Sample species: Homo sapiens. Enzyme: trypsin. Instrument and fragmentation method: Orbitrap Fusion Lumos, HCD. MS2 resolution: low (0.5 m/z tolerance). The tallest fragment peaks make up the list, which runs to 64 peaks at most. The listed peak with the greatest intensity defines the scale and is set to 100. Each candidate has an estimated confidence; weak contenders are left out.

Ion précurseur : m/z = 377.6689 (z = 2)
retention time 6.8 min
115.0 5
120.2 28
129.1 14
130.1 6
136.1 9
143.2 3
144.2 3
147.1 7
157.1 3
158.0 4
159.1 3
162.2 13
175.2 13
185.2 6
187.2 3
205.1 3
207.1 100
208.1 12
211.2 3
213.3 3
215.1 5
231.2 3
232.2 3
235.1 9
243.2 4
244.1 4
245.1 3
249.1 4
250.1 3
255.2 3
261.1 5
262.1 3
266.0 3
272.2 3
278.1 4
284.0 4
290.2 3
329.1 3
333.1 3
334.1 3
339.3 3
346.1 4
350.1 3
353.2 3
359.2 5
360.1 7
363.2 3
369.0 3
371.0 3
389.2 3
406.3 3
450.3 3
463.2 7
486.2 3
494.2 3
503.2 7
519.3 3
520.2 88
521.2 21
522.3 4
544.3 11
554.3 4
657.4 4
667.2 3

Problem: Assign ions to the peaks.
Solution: y(1) +R = 175.2, y(2) +C = 278.1, y(3) +Q = 406.3, y(4) +G = 463.2, y(5) +G = 520.2, b(2) +SF = 235.1, y(1)-18 = 157.1, y(1)-17 = 158.0, y(5)-17 = 503.2, a(2) = 207.1, imm(F) = 120.2, y(5) iso1 = 521.2

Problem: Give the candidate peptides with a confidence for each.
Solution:
- SFGGQCR 99%

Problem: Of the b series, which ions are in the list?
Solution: b2.

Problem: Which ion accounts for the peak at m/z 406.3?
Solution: Ion y(3) is the peak at m/z 406.3: the last 3 residues (QCR), charge 1+.